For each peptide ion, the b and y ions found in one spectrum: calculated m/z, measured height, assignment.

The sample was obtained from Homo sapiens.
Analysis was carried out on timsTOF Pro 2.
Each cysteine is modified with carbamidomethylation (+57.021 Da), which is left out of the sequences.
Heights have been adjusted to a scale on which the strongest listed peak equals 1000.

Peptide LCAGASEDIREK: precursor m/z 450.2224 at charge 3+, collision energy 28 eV
273.17,468 "y4 2+"
274.12,755 "b2"
395.21,394 "y6 2+"
402.18,106 "b4"
432.26,787 "y3"
438.72,745 "y7 2+"
474.24,245 "y8 2+"
502.75,724 "y9 2+"
538.27,394 "y10 2+"
545.34,1000 "y4"
660.37,883 "y5"
789.41,542 "y6"
876.44,617 "y7"
947.48,117 "y8"
1004.50,277 "y9"
1075.54,627 "y10"

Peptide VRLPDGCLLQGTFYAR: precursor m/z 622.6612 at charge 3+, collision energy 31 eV
399.70,768 "b7 2+"
409.22,1000 "y3"
456.24,179 "b8 2+"
556.29,750 "y4"
638.36,179 "b6"
714.36,179 "y6"
798.39,768 "b7"
842.42,393 "y7"
955.50,179 "y8"
1024.56,857 "b9"

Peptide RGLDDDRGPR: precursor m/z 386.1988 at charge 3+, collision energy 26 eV
214.13,61 "b2"
243.15,315 "y4 2+"
272.17,132 "y2"
300.66,435 "y5 2+"
327.21,96 "b3"
329.19,736 "y3"
358.18,134 "y6 2+"
414.70,298 "b7 2+"
415.69,126 "y7 2+"
442.24,1000 "b4"
443.21,102 "b8 2+"
472.23,103 "y8 2+"
485.29,60 "y4"
491.74,16 "b9 2+"
500.74,280 "y9 2+"
557.27,592 "b5"
600.32,65 "y5"
672.29,197 "b6"
1000.48,15 "y9"

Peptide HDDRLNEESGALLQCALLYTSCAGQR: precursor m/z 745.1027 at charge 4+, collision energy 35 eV
303.18,107 "y2"
360.20,332 "y3"
431.24,112 "y4"
471.71,171 "y8 2+"
505.22,251 "b8 2+"
528.25,139 "y9 2+"
548.74,278 "b9 2+"
577.25,214 "b10 2+"
591.27,358 "y5"
612.77,1000 "b11 2+"
637.31,203 "b5"
669.31,690 "b12 2+"
678.30,332 "y6"
725.85,813 "b13 2+"
779.35,422 "y7"
789.88,310 "b14 2+"
880.39,123 "b7"
905.41,364 "b16 2+"
942.41,449 "y8"
961.95,219 "b17 2+"
1018.50,59 "b18 2+"
1055.49,283 "y9"
1168.58,278 "y10"
1224.52,139 "b11"
1239.61,150 "y11"
1337.61,107 "b12"
1399.65,123 "y12"
1450.69,59 "b13"